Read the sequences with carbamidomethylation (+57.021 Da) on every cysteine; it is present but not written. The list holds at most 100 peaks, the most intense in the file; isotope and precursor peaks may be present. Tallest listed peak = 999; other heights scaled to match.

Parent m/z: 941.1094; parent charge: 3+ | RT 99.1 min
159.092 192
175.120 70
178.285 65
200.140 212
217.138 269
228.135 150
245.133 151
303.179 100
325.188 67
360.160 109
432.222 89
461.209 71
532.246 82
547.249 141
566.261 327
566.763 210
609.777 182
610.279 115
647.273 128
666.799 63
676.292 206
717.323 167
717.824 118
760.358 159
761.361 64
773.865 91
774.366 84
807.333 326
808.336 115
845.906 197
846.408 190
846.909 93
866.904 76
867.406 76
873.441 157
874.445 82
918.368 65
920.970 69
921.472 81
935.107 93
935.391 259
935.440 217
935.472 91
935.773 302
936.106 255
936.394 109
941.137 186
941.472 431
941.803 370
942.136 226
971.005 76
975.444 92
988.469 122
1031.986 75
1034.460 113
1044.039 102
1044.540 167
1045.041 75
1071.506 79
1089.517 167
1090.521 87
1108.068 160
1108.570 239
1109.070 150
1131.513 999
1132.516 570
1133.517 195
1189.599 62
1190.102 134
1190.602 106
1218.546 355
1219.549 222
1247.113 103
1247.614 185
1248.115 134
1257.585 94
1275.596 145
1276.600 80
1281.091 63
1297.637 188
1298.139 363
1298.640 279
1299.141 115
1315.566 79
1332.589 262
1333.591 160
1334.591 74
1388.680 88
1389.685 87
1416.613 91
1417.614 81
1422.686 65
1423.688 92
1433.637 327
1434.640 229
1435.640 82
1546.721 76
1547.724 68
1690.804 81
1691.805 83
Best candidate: MLDTADLLDTWLTNSPVQMEDEQR, probability 99%
Chemical formula: C119H189N31O44S2 | Precursor error: +4.2 ppm | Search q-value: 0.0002 | Taxon: Escherichia coli | Measured neutral mass: 2820.306 Da | Residues whose order the peaks leave open: M1-L2
Peak assignments: 159.092 Imm-W; 175.120 y1; 200.140 int. VQ-CO; 217.138 a2; 228.135 int. VQ; 245.133 b2; 303.179 y2; 325.188 int. PVQ; 360.160 b3; 432.222 y3; 461.209 b4; 532.246 b5; 547.249 y4; 566.261 y9(2+); 566.763 y9(2+) isotope; 609.777 y10(2+); 610.279 y10(2+) isotope; 647.273 b6; 666.799 y11(2+); 676.292 y5; 717.323 y12(2+); 717.824 y12(2+) isotope; 760.358 b7; 761.361 b7 isotope; 773.865 y13(2+); 774.366 y13(2+) isotope; 807.333 y6; 808.336 y6 isotope; 866.904 y14(2+); 867.406 y14(2+) isotope; 873.441 b8; 874.445 b8 isotope; 918.368 y7-NH3; 935.107 parent-H2O(3+); 935.391 y7; 935.440 parent-NH3(3+); 935.773 parent-NH3(3+) isotope; 936.106 parent-NH3(3+) 2nd isotope; 988.469 b9; 1034.460 y8; 1071.506 b10-H2O; 1089.517 b10; 1090.521 b10 isotope; 1131.513 y9; 1132.516 y9 isotope; 1133.517 y9 2nd isotope; 1218.546 y10; 1219.549 y10 isotope; 1257.585 b11-H2O; 1275.596 b11; 1276.600 b11 isotope; 1315.566 y11-NH3; 1332.589 y11; 1333.591 y11 isotope; 1334.591 y11 2nd isotope; 1388.680 b12; 1389.685 b12 isotope; 1416.613 y12-NH3; 1417.614 y12-NH3 isotope; 1433.637 y12; 1434.640 y12 isotope; 1435.640 y12 2nd isotope; 1546.721 y13; 1547.724 y13 isotope; 1690.804 b15; 1691.805 b15 isotope

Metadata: The biological source of the sample is Escherichia coli. Cleaved with trypsin. Instrument: Orbitrap Fusion Lumos; fragmentation: HCD.